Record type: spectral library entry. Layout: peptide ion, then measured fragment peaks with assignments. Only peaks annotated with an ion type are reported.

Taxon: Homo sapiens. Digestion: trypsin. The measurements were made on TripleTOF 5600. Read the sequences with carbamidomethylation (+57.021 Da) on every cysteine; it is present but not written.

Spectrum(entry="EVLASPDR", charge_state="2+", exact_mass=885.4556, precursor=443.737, x=np.array([545.267, 658.354, 474.236, 387.203, 201.126, 324.191, 229.119, 527.258, 370.172, 395.225, 640.350, 482.265, 86.099, 175.121, 342.205, 435.228]), y=np.array([100, 99, 73, 50, 40, 31, 25, 21, 15, 11, 10, 9, 9, 9, 8, 8]), annotation=["y5", "y6", "y4", "y3", "a2", "b3-H2O", "b2", "y5-H2O", "y3-NH3", "b4-H2O", "y6-H2O", "b5-H2O", "immonium L/I", "y1", "b3", "p-NH3++"])
Match confidence: almost certain